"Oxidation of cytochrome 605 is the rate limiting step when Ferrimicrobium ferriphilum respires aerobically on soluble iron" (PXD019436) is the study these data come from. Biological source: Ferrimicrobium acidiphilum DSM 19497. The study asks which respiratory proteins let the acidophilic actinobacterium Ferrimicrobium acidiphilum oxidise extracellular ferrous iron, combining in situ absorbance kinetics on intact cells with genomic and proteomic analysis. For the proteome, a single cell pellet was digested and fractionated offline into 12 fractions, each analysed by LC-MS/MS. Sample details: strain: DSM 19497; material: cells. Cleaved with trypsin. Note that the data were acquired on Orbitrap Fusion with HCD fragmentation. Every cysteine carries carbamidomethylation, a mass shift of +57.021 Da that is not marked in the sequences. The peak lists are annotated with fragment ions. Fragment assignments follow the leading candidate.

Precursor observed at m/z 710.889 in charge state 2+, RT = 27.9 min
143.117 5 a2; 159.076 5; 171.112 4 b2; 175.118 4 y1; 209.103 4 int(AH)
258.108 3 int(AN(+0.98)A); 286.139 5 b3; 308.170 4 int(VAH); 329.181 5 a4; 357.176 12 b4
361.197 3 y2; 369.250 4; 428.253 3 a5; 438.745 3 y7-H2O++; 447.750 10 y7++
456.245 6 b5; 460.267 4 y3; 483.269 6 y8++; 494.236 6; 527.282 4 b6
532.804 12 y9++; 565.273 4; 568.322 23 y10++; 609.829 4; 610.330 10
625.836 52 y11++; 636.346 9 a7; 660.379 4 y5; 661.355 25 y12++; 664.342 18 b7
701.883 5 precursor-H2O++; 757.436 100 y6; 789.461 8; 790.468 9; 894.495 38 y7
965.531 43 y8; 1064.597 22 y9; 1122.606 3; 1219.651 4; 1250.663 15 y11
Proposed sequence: VAN(+0.98)AVAHPSIVWR (confidence 0.99)
PTMs: deamidation on N3
Calculated monoisotopic mass: 1419.7623 Da
Backbone bonds with an ion: 11 of 12
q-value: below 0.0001
Order not fixed by the main ion series: S9-I10